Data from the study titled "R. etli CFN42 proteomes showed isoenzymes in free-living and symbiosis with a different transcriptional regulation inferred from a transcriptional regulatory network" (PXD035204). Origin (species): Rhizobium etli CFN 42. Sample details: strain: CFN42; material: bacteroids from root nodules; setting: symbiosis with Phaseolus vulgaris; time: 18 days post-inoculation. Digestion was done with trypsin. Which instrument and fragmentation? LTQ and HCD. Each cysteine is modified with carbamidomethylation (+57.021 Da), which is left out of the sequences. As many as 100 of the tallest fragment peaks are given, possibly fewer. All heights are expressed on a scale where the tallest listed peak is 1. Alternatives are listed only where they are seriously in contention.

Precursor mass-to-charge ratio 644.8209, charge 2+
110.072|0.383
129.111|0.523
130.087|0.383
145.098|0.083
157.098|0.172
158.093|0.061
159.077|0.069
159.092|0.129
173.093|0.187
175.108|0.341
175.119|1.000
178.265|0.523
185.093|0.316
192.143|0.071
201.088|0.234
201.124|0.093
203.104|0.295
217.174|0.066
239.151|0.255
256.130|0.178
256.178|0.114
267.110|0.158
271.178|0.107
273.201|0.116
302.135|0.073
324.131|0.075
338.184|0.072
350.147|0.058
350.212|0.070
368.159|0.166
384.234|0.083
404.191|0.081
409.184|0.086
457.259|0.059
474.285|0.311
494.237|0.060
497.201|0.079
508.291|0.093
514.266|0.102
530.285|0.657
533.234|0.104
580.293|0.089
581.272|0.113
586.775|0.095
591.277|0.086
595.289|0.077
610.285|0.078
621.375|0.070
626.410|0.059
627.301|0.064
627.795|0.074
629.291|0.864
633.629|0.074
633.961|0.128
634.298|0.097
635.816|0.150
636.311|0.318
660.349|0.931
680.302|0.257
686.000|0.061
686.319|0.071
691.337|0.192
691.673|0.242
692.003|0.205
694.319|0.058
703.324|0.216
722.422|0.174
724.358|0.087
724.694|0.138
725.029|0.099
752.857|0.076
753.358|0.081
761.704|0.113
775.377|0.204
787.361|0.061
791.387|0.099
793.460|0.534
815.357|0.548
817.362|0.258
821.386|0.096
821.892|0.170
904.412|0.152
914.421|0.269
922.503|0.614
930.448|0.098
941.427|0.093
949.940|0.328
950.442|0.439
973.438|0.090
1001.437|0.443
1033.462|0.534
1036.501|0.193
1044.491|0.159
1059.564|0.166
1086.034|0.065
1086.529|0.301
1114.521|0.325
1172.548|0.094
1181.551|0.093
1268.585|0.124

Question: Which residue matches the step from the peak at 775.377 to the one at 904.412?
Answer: gap=129.035; residue=glutamate (E); residue mass=129.043

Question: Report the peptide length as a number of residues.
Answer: Its length is 10 residues.

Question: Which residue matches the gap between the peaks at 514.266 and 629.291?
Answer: The spacing of 115.025 matches aspartate (D), whose residue mass is 115.027.

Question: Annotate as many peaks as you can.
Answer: y(1) (175.119), y(5) (660.349), b(5) (629.291), b(7) (815.357), y(8) (1033.462), b(8) (1001.437), b(9) (1114.521), precursor-NH3++ (636.311), y(3) (474.285), a(9) (1086.529), b(2)-NH3 (239.151), y(6) (775.377), y(7) (904.412), precursor-H2O++ (635.816), immonium W (159.092), b(2) (256.178), y(2)-NH3 (271.178), b(4) (514.266), y(9)-NH3++ (586.775), y(9)-NH3 (1172.548), a(8) (973.438), y(9)++ (595.289), b(6) (686.319), y(1)-NH3 (158.093), a(7) (787.361), y(3)-NH3 (457.259)

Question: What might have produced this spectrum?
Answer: VREEDGEWIR
How sure: 99%

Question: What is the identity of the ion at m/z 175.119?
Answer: The peak at m/z 175.119 is y(1): the last residue (R), charge 1+.

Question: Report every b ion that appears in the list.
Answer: b2, b4, b5, b6, b7, b8 and b9.

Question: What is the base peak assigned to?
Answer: What appears at m/z 175.119 is y(1), namely the last residue (R), charge 1+.

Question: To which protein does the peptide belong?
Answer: Pseudouridine synthase (rluB, Q2KBZ0), residues 430 to 439.